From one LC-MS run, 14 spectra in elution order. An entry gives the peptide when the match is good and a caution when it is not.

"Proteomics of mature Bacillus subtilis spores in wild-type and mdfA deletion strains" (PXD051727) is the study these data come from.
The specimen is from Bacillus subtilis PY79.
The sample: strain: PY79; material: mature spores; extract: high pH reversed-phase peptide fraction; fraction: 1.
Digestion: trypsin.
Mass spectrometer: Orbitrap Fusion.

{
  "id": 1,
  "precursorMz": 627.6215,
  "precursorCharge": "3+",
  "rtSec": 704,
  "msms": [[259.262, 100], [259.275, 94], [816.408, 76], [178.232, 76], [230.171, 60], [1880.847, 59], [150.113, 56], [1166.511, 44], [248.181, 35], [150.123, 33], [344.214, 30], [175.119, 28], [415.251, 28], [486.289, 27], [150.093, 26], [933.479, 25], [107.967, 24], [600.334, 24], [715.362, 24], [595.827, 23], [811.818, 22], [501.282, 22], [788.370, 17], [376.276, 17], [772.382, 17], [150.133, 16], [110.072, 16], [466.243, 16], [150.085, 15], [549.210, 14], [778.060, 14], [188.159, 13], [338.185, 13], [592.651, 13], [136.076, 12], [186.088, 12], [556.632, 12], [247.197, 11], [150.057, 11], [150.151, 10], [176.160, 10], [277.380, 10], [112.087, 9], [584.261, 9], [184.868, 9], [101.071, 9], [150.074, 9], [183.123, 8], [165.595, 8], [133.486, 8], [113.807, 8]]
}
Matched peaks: -
Putative peptide: none found
Measured neutral mass: 1879.843 Da

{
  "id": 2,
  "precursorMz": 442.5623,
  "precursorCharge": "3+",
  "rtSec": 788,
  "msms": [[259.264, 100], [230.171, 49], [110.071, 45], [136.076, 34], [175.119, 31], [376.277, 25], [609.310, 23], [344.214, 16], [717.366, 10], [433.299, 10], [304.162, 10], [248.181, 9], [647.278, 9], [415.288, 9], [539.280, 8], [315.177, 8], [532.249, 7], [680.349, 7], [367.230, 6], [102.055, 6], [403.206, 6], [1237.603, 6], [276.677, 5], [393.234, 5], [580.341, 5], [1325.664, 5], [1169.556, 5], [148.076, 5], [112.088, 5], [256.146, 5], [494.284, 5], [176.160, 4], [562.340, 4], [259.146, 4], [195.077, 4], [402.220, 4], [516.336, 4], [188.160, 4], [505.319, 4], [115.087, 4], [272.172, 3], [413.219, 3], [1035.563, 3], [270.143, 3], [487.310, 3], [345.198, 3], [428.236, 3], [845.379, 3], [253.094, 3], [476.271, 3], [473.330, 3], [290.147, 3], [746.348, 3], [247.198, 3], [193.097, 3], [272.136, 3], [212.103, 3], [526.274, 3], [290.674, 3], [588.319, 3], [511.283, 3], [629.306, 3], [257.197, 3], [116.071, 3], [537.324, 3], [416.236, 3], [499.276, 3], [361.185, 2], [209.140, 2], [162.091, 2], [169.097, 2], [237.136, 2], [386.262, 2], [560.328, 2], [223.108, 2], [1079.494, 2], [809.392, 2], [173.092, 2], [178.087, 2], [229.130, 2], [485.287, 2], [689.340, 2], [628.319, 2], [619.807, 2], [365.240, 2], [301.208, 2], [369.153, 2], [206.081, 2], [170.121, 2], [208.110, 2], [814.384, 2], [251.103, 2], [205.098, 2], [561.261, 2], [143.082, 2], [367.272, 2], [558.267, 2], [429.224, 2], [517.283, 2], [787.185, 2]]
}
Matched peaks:
  102.055 imm(E)
  110.071 imm(H)
  112.088 imm(R-NH3)
  175.119 y1
  230.171 intact tag
  272.136 y2-NH3
  290.674 b3++
  344.214 b1
  403.206 y4
  415.288 a2
  532.249 y5
  580.341 b3
  647.278 y6
  746.348 y7
Putative peptide: [TMT6plex]-NVHVDEGGNR
Estimated confidence: 65%
Measured neutral mass: 1324.665 Da

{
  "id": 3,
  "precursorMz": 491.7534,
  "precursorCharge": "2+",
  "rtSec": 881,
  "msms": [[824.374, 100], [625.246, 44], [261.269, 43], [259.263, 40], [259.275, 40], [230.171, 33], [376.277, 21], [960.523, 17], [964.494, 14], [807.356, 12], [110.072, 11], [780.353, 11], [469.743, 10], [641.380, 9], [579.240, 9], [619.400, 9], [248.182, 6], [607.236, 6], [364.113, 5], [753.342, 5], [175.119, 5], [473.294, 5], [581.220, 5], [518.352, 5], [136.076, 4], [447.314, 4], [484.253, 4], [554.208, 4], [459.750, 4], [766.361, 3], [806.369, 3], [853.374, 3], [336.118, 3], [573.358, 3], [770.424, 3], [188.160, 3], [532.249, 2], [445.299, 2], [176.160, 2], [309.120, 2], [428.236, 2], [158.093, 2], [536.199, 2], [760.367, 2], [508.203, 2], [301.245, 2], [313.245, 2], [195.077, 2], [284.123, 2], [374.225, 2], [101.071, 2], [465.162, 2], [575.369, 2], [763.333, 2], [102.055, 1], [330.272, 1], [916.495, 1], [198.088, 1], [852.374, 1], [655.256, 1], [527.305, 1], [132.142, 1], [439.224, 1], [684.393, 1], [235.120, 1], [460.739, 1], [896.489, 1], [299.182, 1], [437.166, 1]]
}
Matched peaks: -
Putative peptide: no peptide assigned
Measured neutral mass: 981.492 Da

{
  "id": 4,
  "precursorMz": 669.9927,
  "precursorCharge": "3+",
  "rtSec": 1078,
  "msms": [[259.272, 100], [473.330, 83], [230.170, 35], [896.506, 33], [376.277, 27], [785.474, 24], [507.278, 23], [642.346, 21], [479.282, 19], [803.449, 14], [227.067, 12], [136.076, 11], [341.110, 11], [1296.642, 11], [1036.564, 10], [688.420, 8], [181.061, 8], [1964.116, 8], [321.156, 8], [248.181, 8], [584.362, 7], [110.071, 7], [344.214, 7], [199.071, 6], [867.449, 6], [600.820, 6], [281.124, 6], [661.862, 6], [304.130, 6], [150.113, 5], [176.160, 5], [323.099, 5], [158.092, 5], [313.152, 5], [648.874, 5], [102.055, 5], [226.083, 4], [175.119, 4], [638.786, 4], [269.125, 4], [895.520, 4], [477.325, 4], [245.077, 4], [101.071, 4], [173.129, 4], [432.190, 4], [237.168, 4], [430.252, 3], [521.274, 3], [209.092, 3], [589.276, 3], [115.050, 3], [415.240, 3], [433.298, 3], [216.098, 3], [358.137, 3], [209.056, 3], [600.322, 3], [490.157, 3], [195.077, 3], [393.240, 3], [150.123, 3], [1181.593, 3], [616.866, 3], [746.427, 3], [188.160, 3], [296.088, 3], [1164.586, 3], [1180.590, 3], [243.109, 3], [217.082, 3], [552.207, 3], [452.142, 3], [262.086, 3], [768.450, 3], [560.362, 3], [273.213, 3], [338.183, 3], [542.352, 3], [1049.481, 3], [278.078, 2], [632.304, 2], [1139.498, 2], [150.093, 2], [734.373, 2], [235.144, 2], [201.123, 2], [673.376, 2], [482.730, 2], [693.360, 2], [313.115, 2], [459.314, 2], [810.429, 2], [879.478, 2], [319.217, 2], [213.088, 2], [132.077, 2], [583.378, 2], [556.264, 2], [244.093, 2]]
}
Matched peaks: -
Putative peptide: unassigned
Measured neutral mass: 2006.956 Da

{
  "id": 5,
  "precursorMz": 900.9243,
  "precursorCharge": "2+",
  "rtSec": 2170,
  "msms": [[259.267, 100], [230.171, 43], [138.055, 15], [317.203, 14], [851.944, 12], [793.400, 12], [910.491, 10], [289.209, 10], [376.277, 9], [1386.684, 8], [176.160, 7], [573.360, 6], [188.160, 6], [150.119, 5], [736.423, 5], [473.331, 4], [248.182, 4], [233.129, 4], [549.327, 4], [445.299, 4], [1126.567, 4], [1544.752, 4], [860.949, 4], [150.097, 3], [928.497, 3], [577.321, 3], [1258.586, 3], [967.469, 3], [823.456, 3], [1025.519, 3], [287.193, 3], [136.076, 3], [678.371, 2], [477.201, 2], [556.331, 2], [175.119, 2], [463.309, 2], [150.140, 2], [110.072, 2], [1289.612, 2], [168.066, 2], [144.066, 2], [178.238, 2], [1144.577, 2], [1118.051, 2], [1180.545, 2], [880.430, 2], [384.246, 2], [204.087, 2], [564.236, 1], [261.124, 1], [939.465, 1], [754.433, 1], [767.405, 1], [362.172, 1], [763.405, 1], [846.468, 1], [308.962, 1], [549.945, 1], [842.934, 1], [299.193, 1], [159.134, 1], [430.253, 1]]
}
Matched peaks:
  136.076 imm(Y)
  230.171 intact tag
  289.209 a1
  317.203 b1
  362.172 internal PYT
  376.277 y1
  445.299 y2-H3PO4
  477.201 internal PYTD
  549.327 a3
  564.236 internal PYTDS
  573.360 y3-H3PO4
  577.321 b3
  678.371 b4
  736.423 y4-H3PO4
  793.400 b5
  823.456 y5-H3PO4
  851.944 precursor-H3PO4++
  880.430 b6
  910.491 y6-H3PO4
  939.465 a7
  967.469 b7
  1025.519 y7-H3PO4
  1126.567 y8-H3PO4
  1258.586 b9
  1386.684 y10-H3PO4
Putative peptide: [TMT6plex]-SPYTDSSYQS[Phospho]K[TMT6plex]
Estimated confidence: 95%
PTMs: a TMT 6/10/11-plex tag on the N-terminus, phosphorylation on S10 and a TMT 6/10/11-plex tag on K11 | Protein: Uncharacterized protein (yzzQ, A0AAT9J472) | Protein positions: 11-21 | Measured neutral mass: 1799.834 Da

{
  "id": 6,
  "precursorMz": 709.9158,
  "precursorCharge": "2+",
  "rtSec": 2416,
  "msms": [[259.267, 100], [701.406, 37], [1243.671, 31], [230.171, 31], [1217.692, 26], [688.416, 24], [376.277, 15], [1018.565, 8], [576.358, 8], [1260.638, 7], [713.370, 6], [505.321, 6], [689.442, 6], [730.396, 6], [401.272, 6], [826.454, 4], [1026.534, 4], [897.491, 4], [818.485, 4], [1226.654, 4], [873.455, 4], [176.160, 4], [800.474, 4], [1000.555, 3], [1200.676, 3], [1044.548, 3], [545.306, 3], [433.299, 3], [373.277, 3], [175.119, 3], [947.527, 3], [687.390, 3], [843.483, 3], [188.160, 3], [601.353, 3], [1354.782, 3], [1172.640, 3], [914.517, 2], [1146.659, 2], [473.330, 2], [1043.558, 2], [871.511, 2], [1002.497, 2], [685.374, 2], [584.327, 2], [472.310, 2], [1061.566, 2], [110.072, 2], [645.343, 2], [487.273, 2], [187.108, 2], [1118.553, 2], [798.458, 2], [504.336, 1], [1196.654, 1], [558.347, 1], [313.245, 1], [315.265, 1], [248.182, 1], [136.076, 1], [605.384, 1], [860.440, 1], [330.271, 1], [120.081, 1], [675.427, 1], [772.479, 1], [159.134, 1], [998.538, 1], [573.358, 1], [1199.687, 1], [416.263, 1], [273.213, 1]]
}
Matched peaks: -
Putative peptide: no reliable match
Measured neutral mass: 1417.817 Da
A peptide near this m/z would explain some peaks: [TMT6plex]-AGEASLDELQR/2 at m/z 709.38, with y1 175.119, y3 416.263, b3 487.273, y4 545.306, b5 645.343, b7 873.455, b8 1002.497

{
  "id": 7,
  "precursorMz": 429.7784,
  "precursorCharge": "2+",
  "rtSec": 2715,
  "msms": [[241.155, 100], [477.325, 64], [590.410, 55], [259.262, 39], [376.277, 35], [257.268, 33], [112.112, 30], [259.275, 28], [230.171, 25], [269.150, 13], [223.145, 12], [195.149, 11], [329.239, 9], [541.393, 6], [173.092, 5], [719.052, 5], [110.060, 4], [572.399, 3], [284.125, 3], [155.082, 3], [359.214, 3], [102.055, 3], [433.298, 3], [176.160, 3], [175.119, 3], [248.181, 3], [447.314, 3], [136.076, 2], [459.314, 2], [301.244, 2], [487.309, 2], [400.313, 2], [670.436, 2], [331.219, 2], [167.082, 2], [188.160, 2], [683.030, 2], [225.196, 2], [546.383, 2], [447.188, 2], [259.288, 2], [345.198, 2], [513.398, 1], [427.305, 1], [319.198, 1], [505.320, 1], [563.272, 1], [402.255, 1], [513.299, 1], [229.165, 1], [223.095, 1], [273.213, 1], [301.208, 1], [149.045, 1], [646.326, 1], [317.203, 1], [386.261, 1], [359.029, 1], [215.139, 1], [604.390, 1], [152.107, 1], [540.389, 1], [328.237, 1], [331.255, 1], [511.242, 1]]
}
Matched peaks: -
Putative peptide: no peptide assigned
Measured neutral mass: 857.542 Da

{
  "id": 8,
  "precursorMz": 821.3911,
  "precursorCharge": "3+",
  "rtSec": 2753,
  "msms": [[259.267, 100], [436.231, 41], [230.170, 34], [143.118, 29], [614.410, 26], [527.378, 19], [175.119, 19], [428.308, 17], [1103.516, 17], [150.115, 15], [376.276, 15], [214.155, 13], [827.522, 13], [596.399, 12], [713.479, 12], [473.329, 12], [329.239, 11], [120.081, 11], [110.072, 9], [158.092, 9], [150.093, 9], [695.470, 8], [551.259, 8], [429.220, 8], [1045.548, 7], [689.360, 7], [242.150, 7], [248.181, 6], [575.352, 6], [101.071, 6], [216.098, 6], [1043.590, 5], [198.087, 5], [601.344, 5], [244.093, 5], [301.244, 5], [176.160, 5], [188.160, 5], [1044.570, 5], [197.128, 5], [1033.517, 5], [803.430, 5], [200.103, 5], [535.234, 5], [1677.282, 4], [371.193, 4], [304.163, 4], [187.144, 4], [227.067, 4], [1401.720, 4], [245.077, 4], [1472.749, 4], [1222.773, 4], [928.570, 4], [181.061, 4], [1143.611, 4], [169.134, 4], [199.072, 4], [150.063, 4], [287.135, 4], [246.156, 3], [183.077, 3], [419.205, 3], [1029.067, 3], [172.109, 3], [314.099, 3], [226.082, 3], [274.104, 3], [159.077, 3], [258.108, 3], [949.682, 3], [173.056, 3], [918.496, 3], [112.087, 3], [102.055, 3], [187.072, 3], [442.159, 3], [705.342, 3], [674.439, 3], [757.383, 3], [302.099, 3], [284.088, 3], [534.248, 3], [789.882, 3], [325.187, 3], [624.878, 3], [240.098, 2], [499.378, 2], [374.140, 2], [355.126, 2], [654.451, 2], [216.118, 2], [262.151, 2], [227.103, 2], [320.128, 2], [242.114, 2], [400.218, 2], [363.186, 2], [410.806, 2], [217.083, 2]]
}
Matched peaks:
  101.071 imm(Q)
  102.055 imm(E)
  230.170 intact tag
  245.077 y2-H2O
  301.244 a1
  302.099 y3-H2O
  329.239 b1
  428.308 b2
  499.378 a3
  527.378 b3
  596.399 b4-H2O
  614.410 b4
  695.470 b5-H2O
  713.479 b5
  827.522 b6
  928.570 b7
  1043.590 b8
Putative peptide: [TMT6plex]-VVVSVNTDQDQAQAQSQDGED
Estimated confidence: 85%
PTMs: a TMT 6/10/11-plex tag on the N-terminus | Protein: Small, acid-soluble spore protein G (sspG, Q7WY59) | Protein positions: 28-48 | Measured neutral mass: 2461.151 Da

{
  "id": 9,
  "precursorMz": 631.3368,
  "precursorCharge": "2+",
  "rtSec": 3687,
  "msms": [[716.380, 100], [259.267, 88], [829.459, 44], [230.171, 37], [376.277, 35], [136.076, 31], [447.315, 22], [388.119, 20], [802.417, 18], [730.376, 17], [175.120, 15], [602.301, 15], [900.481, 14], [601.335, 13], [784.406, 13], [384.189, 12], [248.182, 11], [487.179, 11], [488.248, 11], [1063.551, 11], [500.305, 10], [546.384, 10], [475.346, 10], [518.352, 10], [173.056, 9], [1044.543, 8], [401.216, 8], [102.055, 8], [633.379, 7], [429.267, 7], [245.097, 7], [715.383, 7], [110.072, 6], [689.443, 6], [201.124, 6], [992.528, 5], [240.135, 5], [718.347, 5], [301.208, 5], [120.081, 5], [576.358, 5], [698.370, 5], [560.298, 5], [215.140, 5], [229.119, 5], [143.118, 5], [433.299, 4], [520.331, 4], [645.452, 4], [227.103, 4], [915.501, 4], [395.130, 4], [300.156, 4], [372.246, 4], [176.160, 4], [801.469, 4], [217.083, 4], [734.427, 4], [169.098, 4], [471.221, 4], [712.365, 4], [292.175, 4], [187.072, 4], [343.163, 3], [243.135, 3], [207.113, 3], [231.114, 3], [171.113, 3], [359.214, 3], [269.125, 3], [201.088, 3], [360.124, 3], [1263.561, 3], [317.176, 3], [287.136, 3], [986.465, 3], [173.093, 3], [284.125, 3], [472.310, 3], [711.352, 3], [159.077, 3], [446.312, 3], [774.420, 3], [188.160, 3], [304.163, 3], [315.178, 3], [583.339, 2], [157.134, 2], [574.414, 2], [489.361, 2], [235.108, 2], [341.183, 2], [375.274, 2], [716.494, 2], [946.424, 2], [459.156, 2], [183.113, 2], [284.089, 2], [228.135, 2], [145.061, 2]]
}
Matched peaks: -
Putative peptide: no confident match
Measured neutral mass: 1260.659 Da
A peptide near this m/z would explain some peaks: [TMT6plex]-AAGATDIYAVELSPER/3 at m/z 631.34, with y1 175.120, y2 304.163, b2 372.246, y3 401.216, b3 429.267, y4 488.248, b4 500.305, b6 716.380, y6 730.376, b7 829.459, y8 900.481, b8 992.528

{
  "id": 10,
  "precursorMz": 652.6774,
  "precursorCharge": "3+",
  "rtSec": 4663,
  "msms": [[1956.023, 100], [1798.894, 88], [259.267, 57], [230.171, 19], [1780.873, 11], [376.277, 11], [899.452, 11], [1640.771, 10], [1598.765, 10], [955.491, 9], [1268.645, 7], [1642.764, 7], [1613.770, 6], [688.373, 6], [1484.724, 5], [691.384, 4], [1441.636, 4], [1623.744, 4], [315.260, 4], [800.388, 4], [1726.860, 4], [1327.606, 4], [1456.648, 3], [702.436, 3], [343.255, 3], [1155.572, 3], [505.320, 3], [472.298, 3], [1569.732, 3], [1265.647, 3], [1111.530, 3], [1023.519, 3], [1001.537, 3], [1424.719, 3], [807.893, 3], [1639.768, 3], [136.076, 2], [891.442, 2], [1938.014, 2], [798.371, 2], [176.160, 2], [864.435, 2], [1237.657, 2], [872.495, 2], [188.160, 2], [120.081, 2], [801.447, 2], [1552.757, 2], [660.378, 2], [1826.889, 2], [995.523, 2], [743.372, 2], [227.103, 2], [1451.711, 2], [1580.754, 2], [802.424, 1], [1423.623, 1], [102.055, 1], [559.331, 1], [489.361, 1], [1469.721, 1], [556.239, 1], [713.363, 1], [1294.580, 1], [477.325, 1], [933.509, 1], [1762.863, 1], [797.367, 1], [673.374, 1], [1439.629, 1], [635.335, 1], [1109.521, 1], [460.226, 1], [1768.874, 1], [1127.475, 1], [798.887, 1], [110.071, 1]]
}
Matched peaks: -
Putative peptide: no confident match
Measured neutral mass: 1955.010 Da

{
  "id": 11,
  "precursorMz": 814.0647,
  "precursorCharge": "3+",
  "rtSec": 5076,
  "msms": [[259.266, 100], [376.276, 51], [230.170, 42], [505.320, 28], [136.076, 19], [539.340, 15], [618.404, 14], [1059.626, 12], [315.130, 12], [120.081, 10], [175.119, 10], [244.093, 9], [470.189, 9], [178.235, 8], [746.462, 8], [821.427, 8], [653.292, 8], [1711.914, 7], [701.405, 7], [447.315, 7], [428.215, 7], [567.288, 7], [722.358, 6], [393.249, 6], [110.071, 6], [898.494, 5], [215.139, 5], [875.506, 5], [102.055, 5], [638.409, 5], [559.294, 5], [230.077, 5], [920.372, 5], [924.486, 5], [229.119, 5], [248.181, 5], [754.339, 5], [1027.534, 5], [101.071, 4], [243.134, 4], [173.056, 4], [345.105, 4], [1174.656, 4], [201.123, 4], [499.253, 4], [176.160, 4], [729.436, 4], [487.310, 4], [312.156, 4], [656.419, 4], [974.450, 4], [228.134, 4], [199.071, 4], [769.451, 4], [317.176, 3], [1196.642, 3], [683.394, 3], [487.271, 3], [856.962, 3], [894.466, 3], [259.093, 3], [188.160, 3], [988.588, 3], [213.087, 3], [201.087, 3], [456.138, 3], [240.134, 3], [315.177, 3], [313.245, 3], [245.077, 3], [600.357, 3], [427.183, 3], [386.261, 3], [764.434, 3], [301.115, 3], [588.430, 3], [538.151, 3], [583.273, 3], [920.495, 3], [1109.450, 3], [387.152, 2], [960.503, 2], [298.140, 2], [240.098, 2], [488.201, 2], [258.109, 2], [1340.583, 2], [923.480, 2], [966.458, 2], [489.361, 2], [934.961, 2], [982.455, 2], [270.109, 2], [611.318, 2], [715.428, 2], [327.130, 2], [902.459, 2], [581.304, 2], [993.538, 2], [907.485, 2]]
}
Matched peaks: -
Putative peptide: not identified
Measured neutral mass: 2439.172 Da

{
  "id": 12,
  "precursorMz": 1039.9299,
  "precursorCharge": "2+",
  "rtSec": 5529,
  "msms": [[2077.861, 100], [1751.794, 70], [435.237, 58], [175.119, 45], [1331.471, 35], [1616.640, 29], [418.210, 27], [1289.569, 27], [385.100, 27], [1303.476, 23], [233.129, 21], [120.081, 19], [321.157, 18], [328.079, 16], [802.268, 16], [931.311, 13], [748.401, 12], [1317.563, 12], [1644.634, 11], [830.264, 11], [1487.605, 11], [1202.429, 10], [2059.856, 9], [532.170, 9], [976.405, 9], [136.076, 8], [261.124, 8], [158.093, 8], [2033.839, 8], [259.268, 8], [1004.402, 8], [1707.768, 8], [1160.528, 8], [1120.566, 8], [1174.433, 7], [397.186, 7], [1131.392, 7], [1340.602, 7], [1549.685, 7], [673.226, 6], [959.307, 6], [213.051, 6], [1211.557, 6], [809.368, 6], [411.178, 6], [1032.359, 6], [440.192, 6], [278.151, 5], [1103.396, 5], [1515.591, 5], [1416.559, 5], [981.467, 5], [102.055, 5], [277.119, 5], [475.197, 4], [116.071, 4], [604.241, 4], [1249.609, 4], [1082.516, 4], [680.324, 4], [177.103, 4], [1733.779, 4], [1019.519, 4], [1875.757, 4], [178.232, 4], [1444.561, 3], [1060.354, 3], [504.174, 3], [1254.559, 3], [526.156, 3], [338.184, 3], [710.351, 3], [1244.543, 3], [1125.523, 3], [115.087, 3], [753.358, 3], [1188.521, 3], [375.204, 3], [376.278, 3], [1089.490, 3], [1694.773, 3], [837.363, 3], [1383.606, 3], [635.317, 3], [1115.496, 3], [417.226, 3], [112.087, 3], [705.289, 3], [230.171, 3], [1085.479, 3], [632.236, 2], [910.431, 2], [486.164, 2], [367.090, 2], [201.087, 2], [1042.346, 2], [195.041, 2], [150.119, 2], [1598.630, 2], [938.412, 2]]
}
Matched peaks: -
Putative peptide: none found
Measured neutral mass: 2077.845 Da

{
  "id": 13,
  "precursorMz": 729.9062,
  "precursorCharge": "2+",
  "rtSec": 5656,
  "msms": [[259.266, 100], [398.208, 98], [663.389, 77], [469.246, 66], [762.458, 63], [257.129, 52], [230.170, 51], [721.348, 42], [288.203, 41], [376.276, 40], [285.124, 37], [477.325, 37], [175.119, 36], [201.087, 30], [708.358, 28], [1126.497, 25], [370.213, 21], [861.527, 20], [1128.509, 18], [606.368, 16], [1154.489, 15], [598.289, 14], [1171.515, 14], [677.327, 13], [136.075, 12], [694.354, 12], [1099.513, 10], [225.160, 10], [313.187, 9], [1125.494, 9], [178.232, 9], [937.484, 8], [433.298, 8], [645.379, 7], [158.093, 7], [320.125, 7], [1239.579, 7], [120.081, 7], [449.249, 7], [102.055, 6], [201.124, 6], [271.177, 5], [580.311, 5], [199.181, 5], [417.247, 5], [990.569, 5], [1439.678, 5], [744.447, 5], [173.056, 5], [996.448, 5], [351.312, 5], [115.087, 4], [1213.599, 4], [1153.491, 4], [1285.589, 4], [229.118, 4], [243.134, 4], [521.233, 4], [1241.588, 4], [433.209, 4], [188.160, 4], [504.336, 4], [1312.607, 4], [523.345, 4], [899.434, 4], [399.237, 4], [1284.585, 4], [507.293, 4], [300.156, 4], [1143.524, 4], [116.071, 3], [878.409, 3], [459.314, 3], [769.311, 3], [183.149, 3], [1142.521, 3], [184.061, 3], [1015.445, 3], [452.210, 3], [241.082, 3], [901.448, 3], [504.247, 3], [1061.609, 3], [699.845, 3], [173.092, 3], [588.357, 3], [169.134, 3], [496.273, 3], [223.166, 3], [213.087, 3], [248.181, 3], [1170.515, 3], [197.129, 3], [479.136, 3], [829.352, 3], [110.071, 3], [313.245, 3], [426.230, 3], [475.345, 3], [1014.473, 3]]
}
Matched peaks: -
Putative peptide: not identified
Measured neutral mass: 1457.798 Da

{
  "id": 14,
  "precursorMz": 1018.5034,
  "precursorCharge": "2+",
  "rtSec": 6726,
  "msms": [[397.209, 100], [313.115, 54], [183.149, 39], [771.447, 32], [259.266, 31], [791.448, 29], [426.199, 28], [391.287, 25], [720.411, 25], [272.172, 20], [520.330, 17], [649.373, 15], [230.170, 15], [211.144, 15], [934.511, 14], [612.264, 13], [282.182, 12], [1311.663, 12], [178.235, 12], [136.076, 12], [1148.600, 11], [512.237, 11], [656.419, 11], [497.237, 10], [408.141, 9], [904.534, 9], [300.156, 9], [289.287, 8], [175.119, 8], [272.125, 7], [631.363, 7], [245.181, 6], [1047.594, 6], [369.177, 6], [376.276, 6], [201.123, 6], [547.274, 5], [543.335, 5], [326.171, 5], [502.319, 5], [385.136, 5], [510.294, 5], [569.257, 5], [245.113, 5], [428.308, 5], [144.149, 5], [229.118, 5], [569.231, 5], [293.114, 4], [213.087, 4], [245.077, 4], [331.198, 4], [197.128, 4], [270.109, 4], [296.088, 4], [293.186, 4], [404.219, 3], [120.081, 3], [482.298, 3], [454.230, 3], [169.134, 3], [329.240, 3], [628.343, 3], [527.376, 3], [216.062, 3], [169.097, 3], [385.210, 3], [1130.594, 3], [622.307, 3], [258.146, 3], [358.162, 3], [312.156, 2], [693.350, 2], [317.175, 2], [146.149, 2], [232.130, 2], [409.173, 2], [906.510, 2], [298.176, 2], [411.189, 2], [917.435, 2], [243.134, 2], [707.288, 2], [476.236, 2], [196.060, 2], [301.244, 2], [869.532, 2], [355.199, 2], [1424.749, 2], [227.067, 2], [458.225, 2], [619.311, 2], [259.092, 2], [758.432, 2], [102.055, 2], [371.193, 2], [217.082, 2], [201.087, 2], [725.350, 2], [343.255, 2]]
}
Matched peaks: -
Putative peptide: no reliable match
Measured neutral mass: 2034.992 Da